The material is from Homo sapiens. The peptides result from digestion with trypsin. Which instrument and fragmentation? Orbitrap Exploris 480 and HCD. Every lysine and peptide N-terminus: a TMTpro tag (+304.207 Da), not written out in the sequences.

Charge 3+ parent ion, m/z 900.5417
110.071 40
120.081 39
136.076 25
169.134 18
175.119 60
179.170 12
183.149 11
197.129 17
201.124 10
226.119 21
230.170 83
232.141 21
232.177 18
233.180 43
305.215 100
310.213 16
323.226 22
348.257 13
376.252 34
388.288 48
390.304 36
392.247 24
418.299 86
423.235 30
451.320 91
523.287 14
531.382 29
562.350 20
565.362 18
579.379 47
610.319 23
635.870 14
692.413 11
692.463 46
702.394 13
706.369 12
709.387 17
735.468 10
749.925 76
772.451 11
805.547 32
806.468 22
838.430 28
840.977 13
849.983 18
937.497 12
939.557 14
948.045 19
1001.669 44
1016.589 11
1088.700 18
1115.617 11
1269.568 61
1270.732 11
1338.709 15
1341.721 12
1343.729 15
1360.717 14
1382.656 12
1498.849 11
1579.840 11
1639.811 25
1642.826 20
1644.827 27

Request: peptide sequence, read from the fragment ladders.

Taking the precursor at m/z 900.5417 with its charge of 3+, we get a neutral mass of 2698.603 Da.

From the C-terminus, the y series, with water plus one proton (19.018) as its origin:
y1 451.320: +432.302 = K(+304.21)
y2 579.379: +128.059 = Q
y3 692.463: +113.084 = L/I
y4 805.547: +113.084 = L/I
y6 1001.669: +196.122 = a gap that fits P + V (order open)
y7 1088.700: +87.031 = S
MH+ - last y ion: 1610.91 = a gap, not read here

b-ion ladder, read starting at the N-terminus, from a single proton (1.007):
b1 392.247: +391.240 = S with the terminal +304.21
b2 523.287: +131.040 = M
b3 610.319: +87.032 = S
b4 709.387: +99.068 = V
b5 838.430: +129.043 = E
b6 1270.732: +432.302 = K(+304.21)
b8 1498.849: +228.117 = a gap that fits D + L/I, or E + V (order open)

Joining the ladders at b 1498.849 and y 1088.700: 113.07 = L/I

So far the sequence reads SMSVEK<gap 228.117>LS<gap 196.122>LLQK, with masses in place of the unread parts. Each L may be isoleucine.

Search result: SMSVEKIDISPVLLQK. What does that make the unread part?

228.117 = ID (calculated 228.111)
196.122 = PV (calculated 196.121)
Total: 2698.612 Da calculated, 2698.603 Da from the precursor.

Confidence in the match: high, 99%
Peaks accounted for: 305.215 intact tag; 451.320 y1; 749.925 b8²⁺; 579.379 y2; 692.463 y3; 1001.669 y6; 805.547 y4; 838.430 b5; 392.247 b1; 610.319 b3; 806.468 b9²⁺; 562.350 y2-NH3; 948.045 b12²⁺; 1088.700 y7; 849.983 b10²⁺; 709.387 b4; 310.213 internal PVL; 635.870 b6²⁺; 523.287 b2; 840.977 b10-H2O²⁺; 692.413 b7²⁺; 1270.732 b6; 1498.849 b8